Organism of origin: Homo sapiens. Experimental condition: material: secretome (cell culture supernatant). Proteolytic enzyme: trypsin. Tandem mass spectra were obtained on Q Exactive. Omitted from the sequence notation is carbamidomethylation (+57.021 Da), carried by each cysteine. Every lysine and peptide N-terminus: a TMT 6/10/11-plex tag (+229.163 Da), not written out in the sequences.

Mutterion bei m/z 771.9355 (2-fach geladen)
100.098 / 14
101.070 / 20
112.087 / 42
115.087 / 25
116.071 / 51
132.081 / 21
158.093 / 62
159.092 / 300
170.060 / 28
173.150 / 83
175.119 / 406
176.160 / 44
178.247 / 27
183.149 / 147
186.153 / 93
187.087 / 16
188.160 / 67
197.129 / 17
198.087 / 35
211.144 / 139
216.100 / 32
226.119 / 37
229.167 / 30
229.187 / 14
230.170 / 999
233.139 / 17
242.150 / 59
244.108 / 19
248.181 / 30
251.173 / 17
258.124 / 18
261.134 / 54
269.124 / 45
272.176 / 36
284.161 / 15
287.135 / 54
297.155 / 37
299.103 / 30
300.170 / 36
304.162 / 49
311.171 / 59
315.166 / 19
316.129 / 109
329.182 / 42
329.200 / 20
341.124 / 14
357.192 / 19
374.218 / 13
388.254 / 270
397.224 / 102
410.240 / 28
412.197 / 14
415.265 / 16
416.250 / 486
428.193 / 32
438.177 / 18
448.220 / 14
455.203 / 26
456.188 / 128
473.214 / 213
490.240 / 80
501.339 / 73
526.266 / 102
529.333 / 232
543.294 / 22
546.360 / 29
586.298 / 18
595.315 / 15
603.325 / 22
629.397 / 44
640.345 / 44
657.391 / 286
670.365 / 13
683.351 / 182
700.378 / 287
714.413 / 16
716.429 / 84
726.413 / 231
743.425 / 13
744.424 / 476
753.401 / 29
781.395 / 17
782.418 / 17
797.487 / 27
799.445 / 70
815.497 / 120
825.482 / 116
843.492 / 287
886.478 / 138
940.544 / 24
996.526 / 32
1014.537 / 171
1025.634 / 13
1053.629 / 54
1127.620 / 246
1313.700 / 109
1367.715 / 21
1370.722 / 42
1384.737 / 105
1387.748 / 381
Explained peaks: y(1) +R = 175.119 | y(2) +E = 304.162 | y(3) +W = 490.240 | y(4) +I = 603.325 | y(5) +P = 700.378 | y(6) +V = 799.445 | y(7) +S = 886.478 | y(8) +Q = 1014.537 | y(9) +I = 1127.620 | b(1) +W = 416.250 | b(2) +I = 529.333 | b(3) +Q = 657.391 | b(4) +S = 744.424 | b(5) +V = 843.492 | b(6) +P = 940.544 | b(7) +I = 1053.629 | y(1)-NH3 = 158.093 | y(2)-NH3 = 287.135 | y(3)-NH3 = 473.214 | y(4)-NH3 = 586.298 | y(5)-NH3 = 683.351 | y(6)-NH3 = 782.418 | y(8)-H2O = 996.526 | b(4)-H2O = 726.413 | b(5)-H2O = 825.482 | a(1) = 388.254 | a(2) = 501.339 | a(3) = 629.397 | a(4) = 716.429 | a(5) = 815.497 | a(7) = 1025.634 | internal PI-CO = 183.149 | internal VP = 197.129 | internal QS-H2O = 198.087 | internal PI = 211.144 | internal QS = 216.100 | internal IQ = 242.150 | internal IW-CO = 272.176 | internal SVP = 284.161 | internal QSV-H2O = 297.155 | internal IW = 300.170 | internal IQS-H2O = 311.171 | internal QSV = 315.166 | internal WE = 316.129 | internal IQS = 329.182 | internal PIW = 397.224 | internal PIWE = 526.266 | imm. Q = 101.070 | imm. R-NH3 = 112.087 | imm. W = 159.092 | intact tag = 230.170
Best match: WIQSVPIWER, almost certain
Modified residues: only the fixed ones; Molecular formula: C71[13C]4H112N17[15N]O17; Theoretical neutral mass: 1541.8557 Da; Precursor mass error: +0.5 ppm; Intensity explained: 78%; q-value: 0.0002; Source protein: Sulfotransferase 2A1 (SULT2A1, Q06520); Location: 65-74; Species: Homo sapiens; Order not shown by the fragments: none